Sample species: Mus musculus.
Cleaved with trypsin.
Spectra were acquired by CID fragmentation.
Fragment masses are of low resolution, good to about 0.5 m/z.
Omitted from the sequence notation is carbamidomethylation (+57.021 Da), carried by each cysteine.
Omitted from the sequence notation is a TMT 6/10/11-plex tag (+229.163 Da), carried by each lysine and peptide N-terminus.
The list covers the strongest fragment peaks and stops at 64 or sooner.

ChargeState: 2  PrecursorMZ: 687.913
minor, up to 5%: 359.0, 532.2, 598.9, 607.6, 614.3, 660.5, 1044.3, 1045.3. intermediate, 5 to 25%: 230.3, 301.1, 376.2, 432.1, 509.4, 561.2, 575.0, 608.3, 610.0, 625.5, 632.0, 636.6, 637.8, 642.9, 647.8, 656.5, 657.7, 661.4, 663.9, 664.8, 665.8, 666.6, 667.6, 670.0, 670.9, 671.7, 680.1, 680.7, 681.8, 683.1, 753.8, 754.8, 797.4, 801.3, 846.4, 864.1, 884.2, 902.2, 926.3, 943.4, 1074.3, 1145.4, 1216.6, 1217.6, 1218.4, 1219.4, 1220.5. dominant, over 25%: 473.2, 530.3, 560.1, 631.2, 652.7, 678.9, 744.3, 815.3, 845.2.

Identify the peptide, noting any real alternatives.
AMQALTGPK
Conf.: 99%
Competing matches: nothing close

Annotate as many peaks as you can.
m/z 301.1: b1
m/z 376.2: y1
m/z 432.1: b2
m/z 473.2: y2
m/z 530.3: y3
m/z 532.2: a3
m/z 560.1: b3
m/z 561.2: b3 isotope
m/z 631.2: y4
m/z 632.0: y4 isotope
m/z 678.9: prec-H2O^2
m/z 744.3: y5
m/z 797.4: y6-H2O
m/z 815.3: y6
m/z 845.2: b6
m/z 902.2: b7
m/z 926.3: y7-NH3
m/z 943.4: y7
m/z 1074.3: y8

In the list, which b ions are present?
b1, b2, b3, b6 and b7.

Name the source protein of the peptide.
Protein dispatched homolog 2 (Disp2, Q8CIP5), residues 174 to 182; number of other genes with the same peptide: 1.

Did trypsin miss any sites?
The peptide contains none.